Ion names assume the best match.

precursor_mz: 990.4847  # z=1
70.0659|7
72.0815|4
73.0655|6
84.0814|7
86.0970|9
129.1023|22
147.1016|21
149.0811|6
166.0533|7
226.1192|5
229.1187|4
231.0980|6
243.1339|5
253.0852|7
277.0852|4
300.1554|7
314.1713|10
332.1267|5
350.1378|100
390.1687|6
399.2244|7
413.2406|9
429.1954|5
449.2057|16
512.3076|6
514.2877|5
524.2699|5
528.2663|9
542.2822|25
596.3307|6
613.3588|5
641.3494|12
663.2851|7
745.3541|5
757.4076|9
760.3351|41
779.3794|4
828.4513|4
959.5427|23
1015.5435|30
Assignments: 70.0659 is Imm-P, 72.0815 is Imm-V, 86.0970 is Imm-L/I, 166.0533 is y1, 229.1187 is internal VE, 243.1339 is b2, 253.0852 is y2, 300.1554 is internal EAV, 314.1713 is b3, 332.1267 is y3-H2O, 350.1378 is y3, 399.2244 is internal AVEV, 413.2406 is b4, 429.1954 is internal EAVE, 449.2057 is y4, 514.2877 is a5, 524.2699 is b5-H2O, 542.2822 is b5, 613.3588 is a6, 641.3494 is b6
Best candidate: LEAVEVPSM(+15.99) (99%)
Precursor mass error: +3.5 ppm | Matched intensity: 53% | Protein's organism: Homo sapiens | Measured neutral mass: 989.477 Da | Residues whose order the peaks leave open: L1-E2

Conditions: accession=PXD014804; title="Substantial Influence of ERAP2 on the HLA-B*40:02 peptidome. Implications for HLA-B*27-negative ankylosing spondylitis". Organism: Homo sapiens. Sample details: strain: HMy2.C1R transfected with HLA-B*40:02; material: B lymphoblastoid cells; extract: HLA class I-bound peptides (W6/32 immunoaffinity, acid elution). Enzyme: none (no digestion step). Instrument and fragmentation method: Q Exactive, HCD.